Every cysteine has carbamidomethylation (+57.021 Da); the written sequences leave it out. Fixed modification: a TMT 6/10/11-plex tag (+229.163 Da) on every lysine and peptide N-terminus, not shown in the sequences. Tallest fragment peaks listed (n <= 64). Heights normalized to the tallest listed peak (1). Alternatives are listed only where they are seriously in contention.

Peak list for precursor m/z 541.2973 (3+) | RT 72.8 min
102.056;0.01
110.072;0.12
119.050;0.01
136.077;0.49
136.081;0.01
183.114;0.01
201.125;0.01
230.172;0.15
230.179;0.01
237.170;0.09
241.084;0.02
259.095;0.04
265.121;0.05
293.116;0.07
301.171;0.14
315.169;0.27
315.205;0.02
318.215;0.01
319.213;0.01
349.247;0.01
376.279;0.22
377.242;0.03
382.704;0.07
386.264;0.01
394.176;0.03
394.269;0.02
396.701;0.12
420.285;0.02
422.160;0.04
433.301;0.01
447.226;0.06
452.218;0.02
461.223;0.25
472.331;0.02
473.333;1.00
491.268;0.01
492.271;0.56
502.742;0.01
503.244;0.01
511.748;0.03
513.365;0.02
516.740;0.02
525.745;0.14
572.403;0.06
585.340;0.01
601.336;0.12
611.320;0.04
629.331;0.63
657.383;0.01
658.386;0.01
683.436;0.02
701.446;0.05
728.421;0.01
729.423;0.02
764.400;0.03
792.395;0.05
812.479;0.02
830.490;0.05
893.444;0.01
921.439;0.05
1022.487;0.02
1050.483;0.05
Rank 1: FDHYEEVPK (99%)
Mass error: +9.1 ppm; Bonds covered: 8 of 8; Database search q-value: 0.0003; Source protein: Elongation factor G (fusA, B8G1W3); Species: Desulfitobacterium hafniense; Termini: one end was not made by the enzyme; Residues whose order the peaks leave open: none
Annotation:
  102.056 imm(E)
  110.072 imm(H)
  136.077 imm(Y)
  230.172 cleaved tag
  237.170 y2^2+
  241.084 int. EE-18
  259.095 int. EE
  265.121 int. YE-28
  293.116 int. YE
  315.169 b3^2+
  349.247 a1
  376.279 y1
  377.242 b1
  396.701 b4^2+
  422.160 int. YEE
  452.218 b5-18^2+
  461.223 b5^2+
  473.333 y2
  492.271 b2
  516.740 b6-18^2+
  525.745 b6^2+
  572.403 y3
  601.336 a3
  611.320 b3-18
  629.331 b3
  683.436 y4-18
  701.446 y4
  764.400 a4
  792.395 b4
  812.479 y5-18
  830.490 y5
  893.444 a5
  921.439 b5
  1022.487 a6
  1050.483 b6

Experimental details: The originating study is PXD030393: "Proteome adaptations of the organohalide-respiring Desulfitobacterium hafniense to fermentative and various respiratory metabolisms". The sample derives from Desulfitobacterium hafniense DCB-2. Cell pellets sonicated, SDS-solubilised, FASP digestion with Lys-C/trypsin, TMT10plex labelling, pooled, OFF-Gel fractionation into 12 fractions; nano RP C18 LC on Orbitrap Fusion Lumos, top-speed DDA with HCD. Sample conditions: strain: DCB-2; material: cells; extract: OFF-Gel peptide fraction; fraction: 02. Protease for the digest: trypsin. The instrument was Orbitrap Fusion Lumos, and the fragmentation method was HCD.